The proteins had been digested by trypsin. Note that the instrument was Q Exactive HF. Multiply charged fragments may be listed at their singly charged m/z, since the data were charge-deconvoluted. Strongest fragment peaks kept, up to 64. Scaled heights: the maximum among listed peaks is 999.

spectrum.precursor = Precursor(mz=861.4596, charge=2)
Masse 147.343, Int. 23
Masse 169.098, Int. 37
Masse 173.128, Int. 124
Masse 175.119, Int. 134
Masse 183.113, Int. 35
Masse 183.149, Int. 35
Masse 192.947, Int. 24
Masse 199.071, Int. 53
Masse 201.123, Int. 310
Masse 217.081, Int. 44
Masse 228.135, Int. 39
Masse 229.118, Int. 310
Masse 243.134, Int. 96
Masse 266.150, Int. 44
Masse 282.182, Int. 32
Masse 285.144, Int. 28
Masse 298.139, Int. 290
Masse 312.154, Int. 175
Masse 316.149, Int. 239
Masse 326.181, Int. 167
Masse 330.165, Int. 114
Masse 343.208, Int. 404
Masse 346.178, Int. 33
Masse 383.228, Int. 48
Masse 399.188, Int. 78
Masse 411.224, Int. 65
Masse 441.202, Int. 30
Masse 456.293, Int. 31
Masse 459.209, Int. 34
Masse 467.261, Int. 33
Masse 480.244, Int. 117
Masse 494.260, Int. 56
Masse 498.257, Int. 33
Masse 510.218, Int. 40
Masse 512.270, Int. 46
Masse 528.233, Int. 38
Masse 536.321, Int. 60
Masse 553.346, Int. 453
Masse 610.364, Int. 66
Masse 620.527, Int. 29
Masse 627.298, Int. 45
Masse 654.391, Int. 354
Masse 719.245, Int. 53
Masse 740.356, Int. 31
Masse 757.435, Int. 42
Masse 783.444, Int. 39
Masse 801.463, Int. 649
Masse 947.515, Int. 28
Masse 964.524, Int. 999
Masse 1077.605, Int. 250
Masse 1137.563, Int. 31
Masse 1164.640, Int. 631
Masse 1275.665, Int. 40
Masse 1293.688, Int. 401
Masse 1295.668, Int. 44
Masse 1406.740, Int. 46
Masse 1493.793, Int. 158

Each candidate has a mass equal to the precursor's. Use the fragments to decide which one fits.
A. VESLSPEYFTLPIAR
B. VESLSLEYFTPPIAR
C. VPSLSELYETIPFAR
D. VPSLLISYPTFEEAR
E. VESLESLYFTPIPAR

E.

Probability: 0.99
What each peak is: {"175.119": "y1", "343.208": "y3", "456.293": "y4", "553.346": "y5", "654.391": "y6", "801.463": "y7", "964.524": "y8", "1077.605": "y9", "1164.640": "y10", "1293.688": "y11", "1493.793": "y13", "229.118": "b2", "316.149": "b3", "326.181": "y3-17", "536.321": "y5-17", "783.444": "y7-18", "1275.665": "y11-18", "298.139": "b3-18", "411.224": "b4-18", "627.298": "b6-18", "201.123": "a2", "169.098": "int(PA)", "199.071": "int(ES-18)", "217.081": "int(ES)", "243.134": "int(LE)", "282.182": "int(IPA)", "312.154": "int(ESL-18)", "330.165": "int(ESL)", "346.178": "int(FTP)", "459.209": "int(ESLE)"}